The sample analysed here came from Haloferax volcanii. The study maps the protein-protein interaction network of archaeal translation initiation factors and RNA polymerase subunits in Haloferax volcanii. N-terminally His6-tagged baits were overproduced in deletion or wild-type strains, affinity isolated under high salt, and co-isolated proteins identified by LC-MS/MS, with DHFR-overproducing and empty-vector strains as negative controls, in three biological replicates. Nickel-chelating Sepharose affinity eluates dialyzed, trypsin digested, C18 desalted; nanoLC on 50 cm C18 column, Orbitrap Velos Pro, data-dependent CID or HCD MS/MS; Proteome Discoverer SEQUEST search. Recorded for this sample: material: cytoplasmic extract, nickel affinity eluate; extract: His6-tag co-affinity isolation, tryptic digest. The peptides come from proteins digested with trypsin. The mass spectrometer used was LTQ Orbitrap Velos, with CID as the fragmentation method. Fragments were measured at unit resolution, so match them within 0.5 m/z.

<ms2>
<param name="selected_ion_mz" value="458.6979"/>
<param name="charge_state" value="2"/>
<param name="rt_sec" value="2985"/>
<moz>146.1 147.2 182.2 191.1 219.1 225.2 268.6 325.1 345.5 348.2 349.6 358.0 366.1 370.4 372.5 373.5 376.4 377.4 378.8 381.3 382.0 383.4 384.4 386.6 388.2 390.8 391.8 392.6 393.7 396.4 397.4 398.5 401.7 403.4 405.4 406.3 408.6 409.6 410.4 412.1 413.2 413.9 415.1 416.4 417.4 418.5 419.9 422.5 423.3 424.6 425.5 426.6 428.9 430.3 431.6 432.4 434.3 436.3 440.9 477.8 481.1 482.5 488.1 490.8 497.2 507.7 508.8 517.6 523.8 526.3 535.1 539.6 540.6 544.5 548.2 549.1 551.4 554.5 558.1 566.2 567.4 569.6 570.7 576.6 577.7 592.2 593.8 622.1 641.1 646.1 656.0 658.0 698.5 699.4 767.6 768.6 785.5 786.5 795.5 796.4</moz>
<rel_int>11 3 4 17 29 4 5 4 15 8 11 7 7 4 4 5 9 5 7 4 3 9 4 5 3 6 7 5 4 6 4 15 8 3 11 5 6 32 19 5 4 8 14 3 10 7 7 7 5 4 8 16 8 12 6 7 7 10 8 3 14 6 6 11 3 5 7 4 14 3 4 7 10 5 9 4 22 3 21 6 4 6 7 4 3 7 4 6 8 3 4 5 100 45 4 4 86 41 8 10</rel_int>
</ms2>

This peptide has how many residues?
It contains 8 residues.

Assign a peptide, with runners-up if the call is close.
MSFDSAMK (secure, 98%)

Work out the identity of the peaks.
191.1 = a_2 | 219.1 = b_2 | 348.2 = b_3-H2O | 436.3 = y_4 | 551.4 = y_5 | 698.5 = y_6 | 699.4 = y_6 iso1 | 785.5 = y_7 | 786.5 = y_7 iso1

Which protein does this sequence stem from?
Aspartate carbamoyltransferase (pyrB, A0A558G866), residues 56 to 63.

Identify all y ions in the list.
y4, y5, y6 and y7.

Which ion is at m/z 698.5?
The ion observed at m/z 698.5 is y_6. It represents the last 6 residues (FDSAMK), charge 1+.